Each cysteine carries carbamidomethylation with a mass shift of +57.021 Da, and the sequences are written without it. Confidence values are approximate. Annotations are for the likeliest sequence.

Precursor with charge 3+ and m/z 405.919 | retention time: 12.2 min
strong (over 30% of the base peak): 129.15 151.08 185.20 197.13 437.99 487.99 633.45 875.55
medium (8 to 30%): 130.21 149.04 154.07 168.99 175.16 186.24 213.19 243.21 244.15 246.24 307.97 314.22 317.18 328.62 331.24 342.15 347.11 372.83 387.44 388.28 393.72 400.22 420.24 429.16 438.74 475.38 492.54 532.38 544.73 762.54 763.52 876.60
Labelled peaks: 175.16 y1 +R, 246.24 y2 +A, 347.11 y3 +T, 475.38 y4 +K, 532.38 y5 +G, 633.45 y6 +T, 317.18 y6++, 762.54 y7 +E, 875.55 y8 +L, 437.99 y8++, 487.99 y9++ +V, 544.73 y10++ +L, 372.83 y7-H2O++, 400.22 p-H2O+++, 763.52 y7 13C, 876.60 y8 13C
Shortlist: {"KLVLETGKTAR": "99%"}
Monoisotopic mass: 1214.7347 Da
Bond coverage: 10 of 10
Protein match: Polyribonucleotide nucleotidyltransferase (pnp, A9W8P8)
Position in protein: 15-25
Taxon: Methylorubrum extorquens

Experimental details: Origin (species): Methylorubrum extorquens PA1. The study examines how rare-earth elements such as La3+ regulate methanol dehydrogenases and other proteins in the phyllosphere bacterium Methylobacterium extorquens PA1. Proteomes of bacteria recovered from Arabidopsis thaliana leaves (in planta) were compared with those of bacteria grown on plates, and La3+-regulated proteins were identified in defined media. Sample details: strain: PA1; material: bacterial cells; setting: in planta (Arabidopsis thaliana phyllosphere). The protease here was trypsin. The instrument in this experiment was Orbitrap Fusion; ions were fragmented by HCD. Fragment tolerance: 0.5 m/z.